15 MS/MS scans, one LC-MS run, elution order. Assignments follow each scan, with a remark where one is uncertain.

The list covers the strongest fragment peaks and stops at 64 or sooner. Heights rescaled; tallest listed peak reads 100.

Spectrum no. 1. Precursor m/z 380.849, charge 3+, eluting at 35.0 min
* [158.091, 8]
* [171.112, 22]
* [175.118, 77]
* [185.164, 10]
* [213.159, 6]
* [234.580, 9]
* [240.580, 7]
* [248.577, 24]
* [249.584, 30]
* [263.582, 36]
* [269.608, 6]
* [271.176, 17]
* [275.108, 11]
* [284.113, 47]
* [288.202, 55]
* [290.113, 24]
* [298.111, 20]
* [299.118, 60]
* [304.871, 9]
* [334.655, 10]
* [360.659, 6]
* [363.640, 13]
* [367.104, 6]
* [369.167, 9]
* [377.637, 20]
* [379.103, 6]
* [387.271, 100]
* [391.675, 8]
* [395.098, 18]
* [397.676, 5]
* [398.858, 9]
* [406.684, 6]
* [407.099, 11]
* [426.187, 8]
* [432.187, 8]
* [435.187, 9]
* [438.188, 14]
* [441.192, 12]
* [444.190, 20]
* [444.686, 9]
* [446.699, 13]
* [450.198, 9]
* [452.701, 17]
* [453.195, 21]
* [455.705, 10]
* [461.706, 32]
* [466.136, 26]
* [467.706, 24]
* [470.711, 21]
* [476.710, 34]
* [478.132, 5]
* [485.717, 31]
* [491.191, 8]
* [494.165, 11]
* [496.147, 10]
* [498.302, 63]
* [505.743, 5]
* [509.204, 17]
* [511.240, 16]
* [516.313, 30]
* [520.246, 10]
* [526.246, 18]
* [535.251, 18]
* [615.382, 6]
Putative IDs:
* AVASGSVEVIR with an iron(III) ion in place of three protons (+52.911 Da); the site is not settled (prob. 90%)
Observed mass: 1139.525 Da
Assignments: y1-NH3 at 158.091, b2 at 171.112, y1 at 175.118, y2-NH3 at 271.176, y2 at 288.202, y5²⁺ at 334.655, y6-H2O²⁺ at 369.167, y3 at 387.271, y7-H2O²⁺ at 397.676, y7²⁺ at 406.684, y8-H2O²⁺ at 441.192, y8²⁺ at 450.198, y9-H2O²⁺ at 476.710, y9²⁺ at 485.717, y10-H2O²⁺ at 526.246, y10²⁺ at 535.251

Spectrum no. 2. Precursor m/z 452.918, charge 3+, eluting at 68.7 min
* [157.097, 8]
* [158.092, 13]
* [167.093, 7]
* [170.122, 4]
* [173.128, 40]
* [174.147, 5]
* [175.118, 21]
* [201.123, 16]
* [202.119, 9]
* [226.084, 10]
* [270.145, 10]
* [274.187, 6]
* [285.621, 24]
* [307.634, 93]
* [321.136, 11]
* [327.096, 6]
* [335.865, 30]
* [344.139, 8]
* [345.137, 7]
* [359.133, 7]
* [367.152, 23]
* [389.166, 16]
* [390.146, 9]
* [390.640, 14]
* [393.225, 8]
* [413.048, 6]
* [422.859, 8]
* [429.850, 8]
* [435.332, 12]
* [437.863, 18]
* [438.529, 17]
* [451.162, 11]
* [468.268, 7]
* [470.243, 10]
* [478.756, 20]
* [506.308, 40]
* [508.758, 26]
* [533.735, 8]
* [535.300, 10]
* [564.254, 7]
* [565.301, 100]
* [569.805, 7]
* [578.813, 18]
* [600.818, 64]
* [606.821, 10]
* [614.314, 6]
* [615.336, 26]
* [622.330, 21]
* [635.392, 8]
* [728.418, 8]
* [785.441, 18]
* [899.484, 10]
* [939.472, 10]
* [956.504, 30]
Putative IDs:
* ISSLGNGLFH[Carbamidomethyl]VR (prob. 90%)
Modifications: carbamidomethylation on H10
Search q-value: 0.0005
Observed mass: 1355.732 Da
Order not shown by the fragments: none
Assignments: y1-NH3 at 158.092, a2 at 173.128, y1 at 175.118, b2 at 201.123, b3-H2O at 270.145, y2 at 274.187, y6²⁺ at 393.225, y3 at 468.268, y8-NH3²⁺ at 470.243, y8²⁺ at 478.756, y9²⁺ at 535.300, y10-H2O²⁺ at 569.805, y10²⁺ at 578.813, y4 at 615.336, y11²⁺ at 622.330, y5 at 728.418, y6 at 785.441, y7 at 899.484, y8-NH3 at 939.472, y8 at 956.504

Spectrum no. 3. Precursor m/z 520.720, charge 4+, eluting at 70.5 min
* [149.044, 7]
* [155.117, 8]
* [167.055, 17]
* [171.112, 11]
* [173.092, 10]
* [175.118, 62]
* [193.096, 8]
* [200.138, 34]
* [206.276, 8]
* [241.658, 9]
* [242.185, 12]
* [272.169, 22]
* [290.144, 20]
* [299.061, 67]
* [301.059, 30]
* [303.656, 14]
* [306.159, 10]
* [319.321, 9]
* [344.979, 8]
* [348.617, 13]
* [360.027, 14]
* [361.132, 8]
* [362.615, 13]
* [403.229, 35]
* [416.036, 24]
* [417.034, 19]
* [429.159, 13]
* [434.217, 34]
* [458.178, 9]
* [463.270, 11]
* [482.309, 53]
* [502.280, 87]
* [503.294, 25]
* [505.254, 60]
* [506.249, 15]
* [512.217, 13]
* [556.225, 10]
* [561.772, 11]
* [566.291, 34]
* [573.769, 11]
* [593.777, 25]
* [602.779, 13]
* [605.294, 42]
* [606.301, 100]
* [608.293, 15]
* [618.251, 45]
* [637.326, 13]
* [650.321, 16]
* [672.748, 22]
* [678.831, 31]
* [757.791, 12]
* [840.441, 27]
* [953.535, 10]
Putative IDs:
* NLADEQFSDRDVAYIDR, carrying an iron(III) ion in place of three protons (+52.911 Da) at an undetermined site (prob. 90%)
Observed mass: 2078.851 Da
Assignments: y1 at 175.118, a2 at 200.138, y2 at 290.144, y3 at 403.229, y9²⁺ at 561.772, y4 at 566.291, y10²⁺ at 605.294, y15³⁺ at 618.251, y5 at 637.326, y11²⁺ at 678.831, b13²⁺ at 757.791

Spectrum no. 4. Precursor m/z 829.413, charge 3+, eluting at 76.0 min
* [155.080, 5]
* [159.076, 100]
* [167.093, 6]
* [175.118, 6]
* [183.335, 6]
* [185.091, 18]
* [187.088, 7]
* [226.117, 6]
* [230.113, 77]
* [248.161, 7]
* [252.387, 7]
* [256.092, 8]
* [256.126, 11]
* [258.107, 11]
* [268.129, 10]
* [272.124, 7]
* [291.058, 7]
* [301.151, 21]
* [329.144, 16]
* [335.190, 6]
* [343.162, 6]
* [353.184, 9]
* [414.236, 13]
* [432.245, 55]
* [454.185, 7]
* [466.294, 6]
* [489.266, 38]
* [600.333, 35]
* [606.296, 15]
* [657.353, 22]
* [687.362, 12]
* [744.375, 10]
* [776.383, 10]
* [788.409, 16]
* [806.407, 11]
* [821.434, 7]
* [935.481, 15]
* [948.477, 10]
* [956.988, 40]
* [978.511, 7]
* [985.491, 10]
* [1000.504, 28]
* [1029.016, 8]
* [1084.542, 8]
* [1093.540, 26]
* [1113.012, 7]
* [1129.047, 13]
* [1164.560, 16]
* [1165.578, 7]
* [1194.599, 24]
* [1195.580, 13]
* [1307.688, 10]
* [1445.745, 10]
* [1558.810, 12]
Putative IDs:
* SAAAE[Carbamidomethyl]SPSAVNHLTSAFTSPAPSTK (prob. 70%)
* SAAAESPSAVNH[Carbamidomethyl]LTSAFTSPAPSTK (prob. 5%)
The doubt is over which residue is modified.
Observed mass: 2485.217 Da
Assignments, taking the likeliest candidate: b2 at 159.076, internal SP at 185.091, b3 at 230.113, y2 at 248.161, internal PSA at 256.126, internal AE[Carbamidomethyl] at 258.107, internal SPS at 272.124, b4 at 301.151, internal AAE[Carbamidomethyl] at 329.144, y3 at 335.190, internal SPSA at 343.162, y4-H2O at 414.236, y4 at 432.245, y6 at 600.333, internal PSAVNH at 606.296, y7 at 687.362, b16²⁺ at 776.383, y8 at 788.409, y9 at 935.481, y19-NH3²⁺ at 948.477, y19²⁺ at 956.988, y20²⁺ at 1000.504, y21-H2O²⁺ at 1084.542, y11 at 1093.540, y22²⁺ at 1129.047, y23²⁺ at 1164.560, y12 at 1194.599, y13 at 1307.688, y15 at 1558.810

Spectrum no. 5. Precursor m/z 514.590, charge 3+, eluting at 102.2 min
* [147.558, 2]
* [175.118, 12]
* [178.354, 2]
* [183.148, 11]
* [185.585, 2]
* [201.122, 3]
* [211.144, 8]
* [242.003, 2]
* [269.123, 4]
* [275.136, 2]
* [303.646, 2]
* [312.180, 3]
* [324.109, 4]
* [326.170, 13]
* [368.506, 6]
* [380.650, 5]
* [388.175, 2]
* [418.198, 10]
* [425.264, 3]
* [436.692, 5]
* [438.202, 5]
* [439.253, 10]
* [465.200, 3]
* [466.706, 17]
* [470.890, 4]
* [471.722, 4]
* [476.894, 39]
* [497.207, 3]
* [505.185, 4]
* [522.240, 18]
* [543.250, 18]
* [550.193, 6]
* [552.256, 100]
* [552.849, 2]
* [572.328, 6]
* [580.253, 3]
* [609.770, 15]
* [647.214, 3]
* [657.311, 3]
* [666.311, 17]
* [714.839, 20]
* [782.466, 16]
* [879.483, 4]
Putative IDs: none found
Observed mass: 1540.748 Da

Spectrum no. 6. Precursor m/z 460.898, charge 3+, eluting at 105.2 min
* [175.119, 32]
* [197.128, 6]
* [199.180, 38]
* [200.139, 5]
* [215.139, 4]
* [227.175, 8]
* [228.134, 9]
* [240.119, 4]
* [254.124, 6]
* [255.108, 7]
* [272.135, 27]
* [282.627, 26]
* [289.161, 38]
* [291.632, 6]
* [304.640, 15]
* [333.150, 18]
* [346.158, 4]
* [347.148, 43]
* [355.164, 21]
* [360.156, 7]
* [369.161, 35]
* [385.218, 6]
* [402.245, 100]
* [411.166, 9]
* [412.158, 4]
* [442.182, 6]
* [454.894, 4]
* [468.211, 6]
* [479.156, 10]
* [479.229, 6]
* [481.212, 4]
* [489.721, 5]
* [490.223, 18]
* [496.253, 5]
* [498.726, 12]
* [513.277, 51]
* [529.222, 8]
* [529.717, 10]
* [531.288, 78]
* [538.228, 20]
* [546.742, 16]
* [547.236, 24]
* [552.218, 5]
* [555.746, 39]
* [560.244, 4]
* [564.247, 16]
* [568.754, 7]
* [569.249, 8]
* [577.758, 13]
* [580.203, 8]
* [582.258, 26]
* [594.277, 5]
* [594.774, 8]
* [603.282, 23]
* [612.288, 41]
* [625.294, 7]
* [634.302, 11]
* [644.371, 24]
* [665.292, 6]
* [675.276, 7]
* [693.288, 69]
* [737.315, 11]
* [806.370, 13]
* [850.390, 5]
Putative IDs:
* IINLTELELNR and an iron(III) ion in place of three protons (+52.911 Da), position not fixed by the fragments (prob. 90%)
Observed mass: 1379.672 Da
Assignments: y1 at 175.119, internal LT-H2O at 197.128, a2 at 199.180, internal IN-CO at 200.139, internal LT at 215.139, b2 at 227.175, internal IN at 228.134, y2-NH3 at 272.135, y2 at 289.161, y3-NH3 at 385.218, y3 at 402.245, precursor-H2O³⁺ at 454.894, y4-H2O at 513.277, y4 at 531.288, y9-H2O²⁺ at 568.754, y9²⁺ at 577.758, y10-H2O²⁺ at 625.294, y5 at 644.371, b7 at 850.390

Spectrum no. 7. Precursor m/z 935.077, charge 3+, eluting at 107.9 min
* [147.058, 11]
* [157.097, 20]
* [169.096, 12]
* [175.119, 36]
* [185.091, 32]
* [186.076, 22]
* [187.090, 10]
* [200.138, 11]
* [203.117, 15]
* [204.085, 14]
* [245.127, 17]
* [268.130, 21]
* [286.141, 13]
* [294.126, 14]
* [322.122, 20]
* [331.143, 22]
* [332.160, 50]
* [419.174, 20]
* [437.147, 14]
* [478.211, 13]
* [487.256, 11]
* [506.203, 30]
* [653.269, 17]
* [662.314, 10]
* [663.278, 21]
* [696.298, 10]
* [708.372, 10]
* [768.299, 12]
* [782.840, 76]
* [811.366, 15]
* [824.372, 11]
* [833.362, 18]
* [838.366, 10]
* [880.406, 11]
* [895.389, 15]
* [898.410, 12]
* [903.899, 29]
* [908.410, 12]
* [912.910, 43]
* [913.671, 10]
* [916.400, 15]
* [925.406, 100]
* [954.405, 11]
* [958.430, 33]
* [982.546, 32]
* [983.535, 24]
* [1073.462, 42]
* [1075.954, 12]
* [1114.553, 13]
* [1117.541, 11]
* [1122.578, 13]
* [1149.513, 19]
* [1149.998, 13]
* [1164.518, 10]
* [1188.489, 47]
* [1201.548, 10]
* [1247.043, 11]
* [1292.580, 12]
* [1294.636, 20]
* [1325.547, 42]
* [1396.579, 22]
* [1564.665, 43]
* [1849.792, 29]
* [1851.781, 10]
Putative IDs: unknown
Observed mass: 2802.209 Da

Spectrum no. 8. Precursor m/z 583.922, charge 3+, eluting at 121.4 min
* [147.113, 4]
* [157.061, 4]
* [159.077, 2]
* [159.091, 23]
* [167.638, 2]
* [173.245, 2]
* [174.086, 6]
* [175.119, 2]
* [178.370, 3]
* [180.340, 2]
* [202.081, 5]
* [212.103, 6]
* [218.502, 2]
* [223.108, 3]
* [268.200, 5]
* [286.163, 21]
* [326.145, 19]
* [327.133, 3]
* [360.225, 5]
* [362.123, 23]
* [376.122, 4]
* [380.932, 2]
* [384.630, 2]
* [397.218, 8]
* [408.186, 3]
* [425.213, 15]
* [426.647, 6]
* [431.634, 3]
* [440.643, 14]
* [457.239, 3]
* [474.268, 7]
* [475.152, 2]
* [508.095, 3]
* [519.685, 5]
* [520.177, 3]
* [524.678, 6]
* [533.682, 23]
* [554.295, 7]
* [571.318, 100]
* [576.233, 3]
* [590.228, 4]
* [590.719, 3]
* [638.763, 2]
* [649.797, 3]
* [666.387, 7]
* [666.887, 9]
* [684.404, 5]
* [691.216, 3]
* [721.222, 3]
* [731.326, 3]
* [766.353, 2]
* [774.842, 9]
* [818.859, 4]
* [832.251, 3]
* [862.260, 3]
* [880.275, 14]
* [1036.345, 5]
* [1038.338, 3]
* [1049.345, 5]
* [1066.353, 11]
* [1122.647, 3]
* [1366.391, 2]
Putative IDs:
* NSSYFVEWIPNNVK with an iron(III) ion in place of three protons (+52.911 Da); the site is not settled (prob. 90%)
Observed mass: 1748.744 Da
Assignments: y1 at 147.113, imm(W) at 159.091, a2 at 174.086, b2 at 202.081, internal PN at 212.103, y5²⁺ at 286.163, internal PNN at 326.145, y3 at 360.225, internal PNNV at 425.213, y4-NH3 at 457.239, y4 at 474.268, y5-NH3 at 554.295, y5 at 571.318, y10²⁺ at 649.797, y6 at 684.404, y11²⁺ at 731.326, y12²⁺ at 774.842, b7-H2O at 862.260, b7 at 880.275, b8 at 1066.353

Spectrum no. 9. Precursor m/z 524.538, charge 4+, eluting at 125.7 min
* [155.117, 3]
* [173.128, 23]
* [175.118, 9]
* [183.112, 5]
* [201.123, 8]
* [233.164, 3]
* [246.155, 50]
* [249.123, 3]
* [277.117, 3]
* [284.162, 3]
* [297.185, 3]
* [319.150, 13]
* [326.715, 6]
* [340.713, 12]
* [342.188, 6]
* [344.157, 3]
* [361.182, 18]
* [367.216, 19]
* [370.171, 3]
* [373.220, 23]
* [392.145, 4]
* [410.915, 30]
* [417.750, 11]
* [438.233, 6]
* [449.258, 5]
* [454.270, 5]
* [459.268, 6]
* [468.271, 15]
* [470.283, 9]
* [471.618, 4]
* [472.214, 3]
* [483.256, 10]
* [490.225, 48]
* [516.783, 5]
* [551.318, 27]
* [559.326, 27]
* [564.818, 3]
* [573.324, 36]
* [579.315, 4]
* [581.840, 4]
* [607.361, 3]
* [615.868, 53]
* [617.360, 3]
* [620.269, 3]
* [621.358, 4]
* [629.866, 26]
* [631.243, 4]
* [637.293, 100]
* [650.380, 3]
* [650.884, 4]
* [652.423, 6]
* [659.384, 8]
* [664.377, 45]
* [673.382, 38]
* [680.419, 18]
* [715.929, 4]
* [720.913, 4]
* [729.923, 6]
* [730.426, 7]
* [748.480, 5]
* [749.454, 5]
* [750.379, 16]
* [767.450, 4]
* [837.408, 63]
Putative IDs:
* RGQKPLPGTD[Dehydrated]IISLFEDAR (prob. 50%)
* RGQKPLPGT[Dehydrated]DIISLFEDAR (prob. 35%)
The doubt is over which residue is modified.
Observed mass: 2094.123 Da
Assignments, taking the likeliest candidate: internal IS-CO at 173.128, y1 at 175.118, internal IS-H2O at 183.112, internal IS at 201.123, y2 at 246.155, internal FE-CO at 249.123, internal FE at 277.117, y5²⁺ at 319.150, b6²⁺ at 340.713, b3 at 342.188, y3-NH3 at 344.157, y3 at 361.182, internal FED at 392.145, b8²⁺ at 417.750, b13³⁺ at 449.258, b9-H2O²⁺ at 459.268, b9²⁺ at 468.271, b4 at 470.283, y4-H2O at 472.214, y4 at 490.225, b10²⁺ at 516.783, b11²⁺ at 573.324, internal PGTD[Dehydrated]II at 579.315, y5-NH3 at 620.269, b12-NH3²⁺ at 621.358, b12²⁺ at 629.866, y5 at 637.293, a6 at 652.423, b13-H2O²⁺ at 664.377, b13²⁺ at 673.382, b6 at 680.419, b14-H2O²⁺ at 720.913, b14²⁺ at 729.923, b14²⁺ 13C at 730.426, y6 at 750.379, y7 at 837.408

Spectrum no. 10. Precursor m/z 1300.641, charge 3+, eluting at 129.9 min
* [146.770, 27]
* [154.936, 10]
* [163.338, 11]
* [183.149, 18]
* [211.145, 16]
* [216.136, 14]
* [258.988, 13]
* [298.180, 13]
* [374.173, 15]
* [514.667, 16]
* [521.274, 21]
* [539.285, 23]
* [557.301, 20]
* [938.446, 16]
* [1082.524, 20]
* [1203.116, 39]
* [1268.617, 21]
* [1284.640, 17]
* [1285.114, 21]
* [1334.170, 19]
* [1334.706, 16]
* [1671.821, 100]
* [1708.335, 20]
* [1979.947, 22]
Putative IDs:
* TSSPLAPEFSSQVYPLSKPVDSSVQTSSEATLNTTSR at M+1 (prob. 60%)
Observed mass: 3898.901 Da (M+1 peak)
Assignments: internal PL-CO at 183.149, internal PL at 211.145, internal SK at 216.136, internal PEF at 374.173, b6-H2O at 539.285, b6 at 557.301, b23²⁺ at 1203.116, y24²⁺ at 1284.640, y25²⁺ at 1334.170, y31²⁺ at 1671.821, y19 at 1979.947

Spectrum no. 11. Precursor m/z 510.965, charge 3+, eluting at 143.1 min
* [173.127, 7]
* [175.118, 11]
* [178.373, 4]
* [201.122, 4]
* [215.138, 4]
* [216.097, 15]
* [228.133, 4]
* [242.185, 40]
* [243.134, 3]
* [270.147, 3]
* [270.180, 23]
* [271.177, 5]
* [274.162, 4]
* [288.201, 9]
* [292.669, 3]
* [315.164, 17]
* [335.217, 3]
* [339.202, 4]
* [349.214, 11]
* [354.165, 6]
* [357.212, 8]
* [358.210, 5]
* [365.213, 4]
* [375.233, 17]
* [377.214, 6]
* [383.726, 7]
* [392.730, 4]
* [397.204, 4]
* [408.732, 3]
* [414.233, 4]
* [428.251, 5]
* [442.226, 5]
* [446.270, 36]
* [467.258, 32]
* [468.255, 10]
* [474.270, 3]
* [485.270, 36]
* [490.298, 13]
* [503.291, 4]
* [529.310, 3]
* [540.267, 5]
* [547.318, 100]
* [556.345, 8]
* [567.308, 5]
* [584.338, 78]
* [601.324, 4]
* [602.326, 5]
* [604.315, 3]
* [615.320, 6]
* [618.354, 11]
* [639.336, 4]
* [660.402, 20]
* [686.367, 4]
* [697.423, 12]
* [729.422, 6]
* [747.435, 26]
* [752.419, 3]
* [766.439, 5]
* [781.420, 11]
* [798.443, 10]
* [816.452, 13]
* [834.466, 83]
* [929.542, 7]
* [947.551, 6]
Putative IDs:
* [Carbamidomethyl]-LVSQVISSLTASLR (prob. 70%)
Observed mass: 1529.873 Da
Assignments: internal IS-CO at 173.127, y1 at 175.118, internal IS at 201.122, internal LT at 215.138, internal SQ at 216.097, internal QV at 228.133, a2 at 242.185, b2 at 270.180, y2-NH3 at 271.177, y5²⁺ at 274.162, y2 at 288.201, internal VSQ at 315.164, b3-H2O at 339.202, b3 at 357.212, y3-NH3 at 358.210, y7-H2O²⁺ at 365.213, y3 at 375.233, y8-H2O²⁺ at 408.732, internal VSQV at 414.233, internal SQVI at 428.251, y4 at 446.270, b4-H2O at 467.258, b4 at 485.270, y5-H2O at 529.310, y5 at 547.318, a5 at 556.345, b5-NH3 at 567.308, b5 at 584.338, y6 at 660.402, b6 at 697.423, y7-H2O at 729.422, y7 at 747.435, b7-H2O at 766.439, y8-H2O at 816.452, y8 at 834.466, y9-H2O at 929.542, y9 at 947.551

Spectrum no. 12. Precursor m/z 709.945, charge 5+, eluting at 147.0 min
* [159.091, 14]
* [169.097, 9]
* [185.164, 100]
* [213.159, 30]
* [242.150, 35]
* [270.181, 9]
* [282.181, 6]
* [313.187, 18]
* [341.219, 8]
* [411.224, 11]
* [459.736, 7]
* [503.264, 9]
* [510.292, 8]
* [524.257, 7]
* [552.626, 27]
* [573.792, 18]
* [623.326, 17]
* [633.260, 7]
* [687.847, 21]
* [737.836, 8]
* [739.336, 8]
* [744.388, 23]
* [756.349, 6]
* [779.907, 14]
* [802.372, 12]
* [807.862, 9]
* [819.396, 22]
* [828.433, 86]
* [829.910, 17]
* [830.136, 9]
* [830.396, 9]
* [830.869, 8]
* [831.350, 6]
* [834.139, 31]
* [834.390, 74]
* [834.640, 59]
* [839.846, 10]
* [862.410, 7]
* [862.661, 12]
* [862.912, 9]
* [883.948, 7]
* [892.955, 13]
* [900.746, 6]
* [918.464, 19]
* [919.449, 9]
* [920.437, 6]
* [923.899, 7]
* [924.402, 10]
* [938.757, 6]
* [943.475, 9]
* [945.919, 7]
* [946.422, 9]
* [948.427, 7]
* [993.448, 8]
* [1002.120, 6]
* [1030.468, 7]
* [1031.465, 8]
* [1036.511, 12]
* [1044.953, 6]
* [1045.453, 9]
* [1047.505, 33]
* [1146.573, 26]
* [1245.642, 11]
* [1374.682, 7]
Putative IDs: no reliable match
Observed mass: 3544.689 Da

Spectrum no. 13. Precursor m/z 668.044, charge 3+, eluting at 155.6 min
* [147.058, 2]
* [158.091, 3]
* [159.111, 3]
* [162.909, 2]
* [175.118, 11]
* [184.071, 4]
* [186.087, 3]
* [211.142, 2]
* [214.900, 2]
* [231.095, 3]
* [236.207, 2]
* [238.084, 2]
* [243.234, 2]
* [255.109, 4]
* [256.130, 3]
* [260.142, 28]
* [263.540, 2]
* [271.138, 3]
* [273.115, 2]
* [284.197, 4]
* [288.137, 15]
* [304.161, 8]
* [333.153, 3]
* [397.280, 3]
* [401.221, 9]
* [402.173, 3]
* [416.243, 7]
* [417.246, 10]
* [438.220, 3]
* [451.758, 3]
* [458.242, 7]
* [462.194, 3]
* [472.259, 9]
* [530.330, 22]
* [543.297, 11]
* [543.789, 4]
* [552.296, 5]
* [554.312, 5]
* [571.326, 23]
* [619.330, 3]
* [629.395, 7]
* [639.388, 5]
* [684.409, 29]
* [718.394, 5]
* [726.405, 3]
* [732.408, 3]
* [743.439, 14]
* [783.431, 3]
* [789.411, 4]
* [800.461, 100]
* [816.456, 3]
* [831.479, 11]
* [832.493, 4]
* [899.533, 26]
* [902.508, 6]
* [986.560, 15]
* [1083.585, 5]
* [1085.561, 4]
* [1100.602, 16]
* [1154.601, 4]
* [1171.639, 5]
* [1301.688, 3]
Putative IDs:
* [Carbamyl]-MILAVLFANSVGNVLIER (prob. 80%)
Observed mass: 2001.110 Da
Assignments: a1 at 147.058, y1-NH3 at 158.091, y1 at 175.118, internal AN at 186.087, a2 at 260.142, internal VGN at 271.138, internal LAV at 284.197, b2 at 288.137, y2 at 304.161, internal FAN at 333.153, internal ILAV at 397.280, b3 at 401.221, y3 at 417.246, b4 at 472.259, y4 at 530.330, b5 at 571.326, y5 at 629.395, b6 at 684.409, y6-NH3 at 726.405, y6 at 743.439, y7-NH3 at 783.431, y7 at 800.461, b7 at 831.479, y8 at 899.533, b8 at 902.508, y9 at 986.560, y10-NH3 at 1083.585, y10 at 1100.602, y11-NH3 at 1154.601, y11 at 1171.639, y12-NH3 at 1301.688

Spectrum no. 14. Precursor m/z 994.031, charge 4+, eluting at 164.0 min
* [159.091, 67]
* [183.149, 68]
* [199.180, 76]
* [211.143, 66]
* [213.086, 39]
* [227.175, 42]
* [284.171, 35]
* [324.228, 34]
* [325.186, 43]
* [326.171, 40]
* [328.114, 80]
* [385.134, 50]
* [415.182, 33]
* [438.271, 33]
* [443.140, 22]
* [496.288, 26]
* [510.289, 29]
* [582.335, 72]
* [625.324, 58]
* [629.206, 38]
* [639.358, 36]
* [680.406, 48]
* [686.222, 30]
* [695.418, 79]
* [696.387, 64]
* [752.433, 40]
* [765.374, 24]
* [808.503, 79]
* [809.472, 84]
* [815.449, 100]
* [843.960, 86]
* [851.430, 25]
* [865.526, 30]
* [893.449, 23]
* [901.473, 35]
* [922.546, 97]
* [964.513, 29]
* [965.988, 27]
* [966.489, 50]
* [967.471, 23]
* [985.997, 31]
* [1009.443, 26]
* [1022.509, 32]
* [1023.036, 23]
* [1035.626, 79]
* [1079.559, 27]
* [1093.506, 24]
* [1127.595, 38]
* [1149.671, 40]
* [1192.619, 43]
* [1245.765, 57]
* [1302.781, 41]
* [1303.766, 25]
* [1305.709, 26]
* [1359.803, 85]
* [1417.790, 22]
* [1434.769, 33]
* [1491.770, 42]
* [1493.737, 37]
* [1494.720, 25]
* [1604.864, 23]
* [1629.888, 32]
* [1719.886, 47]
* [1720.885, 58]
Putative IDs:
* LIWTIAEHIDLEGLDPLLADDPDD[Carbamidomethyl]PLNIIIANIHK (prob. 50%)
* LIWTIAEHIDLEGLDPLLADDPD[Carbamidomethyl]DPLNIIIANIHK (prob. 20%)
The doubt is over which residue is modified.
Observed mass: 3972.095 Da
Assignments, taking the likeliest candidate: imm(W) at 159.091, internal PL-CO at 183.149, a2 at 199.180, internal PL at 211.143, internal DP at 213.086, b2 at 227.175, y2 at 284.171, internal PLL at 324.228, internal PLN at 325.186, internal LDP at 326.171, internal DDP at 328.114, internal PDD[Carbamidomethyl] at 385.134, internal DLEG at 415.182, internal PLNI at 438.271, internal DDPD at 443.140, b4-H2O at 496.288, internal PLLAD at 510.289, y5 at 582.335, b6-H2O at 680.406, y6 at 695.418, y7 at 808.503, y14²⁺ at 815.449, b15-H2O²⁺ at 851.430, b8 at 964.513, y17²⁺ at 965.988, y17²⁺ 13C at 966.489, y9 at 1035.626, y20²⁺ at 1127.595, b10 at 1192.619, y11 at 1245.765, b11 at 1305.709, y12 at 1417.790, b12 at 1434.769, b13 at 1491.770, b14 at 1604.864, y14 at 1629.888, b15 at 1719.886, b15 13C at 1720.885

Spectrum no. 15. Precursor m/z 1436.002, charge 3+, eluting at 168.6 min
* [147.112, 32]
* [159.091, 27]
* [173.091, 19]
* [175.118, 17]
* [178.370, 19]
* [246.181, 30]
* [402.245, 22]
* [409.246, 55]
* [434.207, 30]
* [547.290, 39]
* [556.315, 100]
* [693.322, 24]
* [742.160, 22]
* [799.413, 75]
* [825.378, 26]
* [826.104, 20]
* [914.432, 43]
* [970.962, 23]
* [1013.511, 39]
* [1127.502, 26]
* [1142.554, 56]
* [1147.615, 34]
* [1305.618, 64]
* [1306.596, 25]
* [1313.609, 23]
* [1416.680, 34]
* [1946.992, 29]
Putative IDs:
* [Carbamidomethyl]-FGTALYDFTAGGDDELNLTAEEELEIEYEVDGWFYVK (prob. 30%)
Observed mass: 4304.984 Da
Assignments: y1 at 147.112, imm(W) at 159.091, internal TA at 173.091, y2 at 246.181, y3 at 409.246, b4 at 434.207, b5 at 547.290, y4 at 556.315, y6 at 799.413, b7 at 825.378, y7 at 914.432, y8 at 1013.511, y9 at 1142.554, y10 at 1305.618

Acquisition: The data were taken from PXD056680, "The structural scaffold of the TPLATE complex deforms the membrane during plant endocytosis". Sample source (organism): Arabidopsis thaliana. The study determines the structure and flexibility of the plant TPLATE endocytic complex by integrative structural approaches including crosslinking mass spectrometry. Protease: trypsin.